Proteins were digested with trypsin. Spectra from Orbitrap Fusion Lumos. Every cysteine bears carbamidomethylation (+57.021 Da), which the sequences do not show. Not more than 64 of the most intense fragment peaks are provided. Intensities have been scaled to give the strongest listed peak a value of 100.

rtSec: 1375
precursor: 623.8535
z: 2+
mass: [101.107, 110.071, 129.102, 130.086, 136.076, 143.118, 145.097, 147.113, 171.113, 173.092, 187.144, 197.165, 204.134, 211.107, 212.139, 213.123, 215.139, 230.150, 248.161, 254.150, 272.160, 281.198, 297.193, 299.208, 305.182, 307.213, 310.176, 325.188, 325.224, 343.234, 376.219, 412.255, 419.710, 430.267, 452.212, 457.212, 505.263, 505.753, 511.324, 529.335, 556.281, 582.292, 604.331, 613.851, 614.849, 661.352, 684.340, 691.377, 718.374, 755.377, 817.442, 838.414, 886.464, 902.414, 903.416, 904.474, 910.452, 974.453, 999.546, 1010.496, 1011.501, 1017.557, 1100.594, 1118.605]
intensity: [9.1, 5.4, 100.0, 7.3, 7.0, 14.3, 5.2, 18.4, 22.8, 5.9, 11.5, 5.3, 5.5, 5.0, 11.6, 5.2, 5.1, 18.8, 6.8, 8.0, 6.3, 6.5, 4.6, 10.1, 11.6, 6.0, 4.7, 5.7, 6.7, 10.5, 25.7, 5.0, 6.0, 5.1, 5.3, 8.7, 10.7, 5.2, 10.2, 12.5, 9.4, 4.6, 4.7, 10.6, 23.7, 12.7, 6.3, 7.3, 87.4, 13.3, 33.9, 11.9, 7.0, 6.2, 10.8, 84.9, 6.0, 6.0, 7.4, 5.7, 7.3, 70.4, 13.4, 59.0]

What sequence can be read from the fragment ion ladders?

Charge 2+ and m/z 623.8535 put the neutral mass of the precursor at 1245.692 Da.

y series | from C-terminus | start H2O + H+ (19.018):
y1 147.113: +128.095 = K
y2 248.161: +101.048 = T
y3 305.182: +57.021 = G
y4 376.219: +71.037 = A
y5 505.263: +129.044 = E
y6 604.331: +99.068 = V
y7 661.352: +57.021 = G
y8 718.374: +57.022 = G
y9 817.442: +99.068 = V
y10 904.474: +87.032 = S
y11 1017.557: +113.083 = L/I
y12 1118.605: +101.048 = T
End of the y ladder to MH+: 128.09 = K

The b-ion series, read from the N-terminus, with a start of 1.007 (one proton):
b2 230.150: +229.143 = tentatively K + T, order unknown
b3 343.234: +113.084 = L/I
b4 430.267: +87.033 = S
b5 529.335: +99.068 = V
b? 999.546: +470.211 = an open gap
b? 1100.594: +101.048 = T
Step from the last b ion to MH+ less water: 128.10 = K

We match the spectrum to KTISVGGVEAGTK, calculated mass 1245.693 Da. Telling L from I takes more than these masses.

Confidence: almost certain, 99%
Fragment ions: 147.113 -> y(1)+; 248.161 -> y(2)+; 305.182 -> y(3)+; 376.219 -> y(4)+; 505.263 -> y(5)+; 604.331 -> y(6)+; 661.352 -> y(7)+; 718.374 -> y(8)+; 817.442 -> y(9)+; 904.474 -> y(10)+; 1017.557 -> y(11)+; 1118.605 -> y(12)+; 230.150 -> b(2)+; 343.234 -> b(3)+; 430.267 -> b(4)+; 529.335 -> b(5)+; 999.546 -> b(11)+; 1100.594 -> b(12)+; 129.102 -> y(1)-H2O+; 130.086 -> y(1)-NH3+; 886.464 -> y(10)-H2O+; 212.139 -> b(2)-H2O+; 213.123 -> b(2)-NH3+; 325.224 -> b(3)-H2O+; 412.255 -> b(4)-H2O+; 511.324 -> b(5)-H2O+; 101.107 -> a(1)+; 614.849 -> p-H2O++; 187.144 -> int TI-CO; 215.139 -> int TI